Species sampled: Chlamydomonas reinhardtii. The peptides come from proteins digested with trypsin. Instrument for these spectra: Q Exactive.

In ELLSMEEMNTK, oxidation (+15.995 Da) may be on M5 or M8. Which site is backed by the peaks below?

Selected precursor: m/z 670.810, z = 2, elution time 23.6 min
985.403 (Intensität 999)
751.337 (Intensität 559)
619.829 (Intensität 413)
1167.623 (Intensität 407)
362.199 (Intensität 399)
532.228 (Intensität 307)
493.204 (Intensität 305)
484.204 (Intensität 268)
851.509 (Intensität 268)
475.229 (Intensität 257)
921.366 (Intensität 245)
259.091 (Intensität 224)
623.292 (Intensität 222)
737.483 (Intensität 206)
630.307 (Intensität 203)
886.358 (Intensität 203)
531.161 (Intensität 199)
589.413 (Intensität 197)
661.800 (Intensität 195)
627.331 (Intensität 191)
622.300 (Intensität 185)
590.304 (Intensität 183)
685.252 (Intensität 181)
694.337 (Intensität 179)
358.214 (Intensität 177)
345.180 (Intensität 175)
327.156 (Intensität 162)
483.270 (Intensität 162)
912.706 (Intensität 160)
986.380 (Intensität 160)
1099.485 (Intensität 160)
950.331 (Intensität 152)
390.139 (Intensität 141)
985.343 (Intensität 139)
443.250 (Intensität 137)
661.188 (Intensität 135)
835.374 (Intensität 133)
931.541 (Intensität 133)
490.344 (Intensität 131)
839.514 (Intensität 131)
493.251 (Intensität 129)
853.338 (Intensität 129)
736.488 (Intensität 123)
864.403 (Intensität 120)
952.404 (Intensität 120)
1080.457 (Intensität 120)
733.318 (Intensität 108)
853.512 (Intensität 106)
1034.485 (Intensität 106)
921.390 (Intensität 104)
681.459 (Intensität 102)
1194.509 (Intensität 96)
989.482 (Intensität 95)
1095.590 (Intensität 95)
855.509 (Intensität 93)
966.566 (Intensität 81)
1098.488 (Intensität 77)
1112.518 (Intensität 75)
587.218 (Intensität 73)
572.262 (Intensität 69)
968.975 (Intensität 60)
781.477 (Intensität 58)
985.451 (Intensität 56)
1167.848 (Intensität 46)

The site that agrees with y4 at 493.251, y5 at 622.300 and y6 at 751.337 is M5 and not M8. ELLSM(+15.99)EEMNTK, modified at M5.

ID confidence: confident, 99%
Explained peaks:
mz,ion
345.180,y3-NH3
362.199,y3
443.250,b4
475.229,y4-H2O
484.204,y8-H2O^2
493.204,y8^2
493.251,y4
622.300,y5
661.800,prec-H2O^2
733.318,y6-H2O
751.337,y6
985.403,y8
1034.485,y9-CH4SO
1080.457,y9-H2O
1098.488,y9
1194.509,b10